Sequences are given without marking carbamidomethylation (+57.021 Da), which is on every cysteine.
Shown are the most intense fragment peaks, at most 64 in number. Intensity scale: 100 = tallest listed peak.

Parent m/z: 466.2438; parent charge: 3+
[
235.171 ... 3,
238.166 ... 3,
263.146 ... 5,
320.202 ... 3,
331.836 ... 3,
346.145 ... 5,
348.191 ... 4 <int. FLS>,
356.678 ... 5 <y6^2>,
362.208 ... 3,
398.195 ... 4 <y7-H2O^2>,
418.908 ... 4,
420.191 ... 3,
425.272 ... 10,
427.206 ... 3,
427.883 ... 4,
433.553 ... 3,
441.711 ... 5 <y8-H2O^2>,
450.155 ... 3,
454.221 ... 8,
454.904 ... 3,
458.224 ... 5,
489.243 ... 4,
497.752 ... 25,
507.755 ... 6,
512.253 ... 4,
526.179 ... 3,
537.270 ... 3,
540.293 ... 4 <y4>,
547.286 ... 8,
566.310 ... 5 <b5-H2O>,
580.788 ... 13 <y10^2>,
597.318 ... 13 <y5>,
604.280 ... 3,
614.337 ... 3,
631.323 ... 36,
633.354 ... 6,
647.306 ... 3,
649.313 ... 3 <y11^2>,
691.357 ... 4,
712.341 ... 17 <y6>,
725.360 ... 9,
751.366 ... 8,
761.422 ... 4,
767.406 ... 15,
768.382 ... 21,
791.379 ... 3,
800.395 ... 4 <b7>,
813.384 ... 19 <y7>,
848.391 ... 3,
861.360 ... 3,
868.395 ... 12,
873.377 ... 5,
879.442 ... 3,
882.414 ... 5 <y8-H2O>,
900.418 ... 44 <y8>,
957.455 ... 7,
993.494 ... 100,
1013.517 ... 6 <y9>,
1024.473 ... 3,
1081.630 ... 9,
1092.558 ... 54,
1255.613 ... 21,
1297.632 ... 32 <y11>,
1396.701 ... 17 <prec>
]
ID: VHFLSTDGDHLR (fairly confident, 90%)
Modified residues: none | Molecular formula: C61H93N19O19 | Monoisotopic mass: 1395.6895 Da | Precursor mass error: +14.3 ppm | Cleavages seen: 8 of 11 | Residues the ladder does not order: D9-R12

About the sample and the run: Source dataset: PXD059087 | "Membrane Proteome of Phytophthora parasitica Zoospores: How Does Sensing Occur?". The analysed material came from Phytophthora nicotianae. Sample details: material: zoospore flagella membrane fraction; time: zoospore stage; medium: V8 liquid medium, then 2% water agar for 7 days, zoospores released in water; extract: membrane-enriched (Mem-PER), SDS-PAGE gel band in-gel tryptic digest. enzyme=trypsin. Recorded on timsTOF Pro.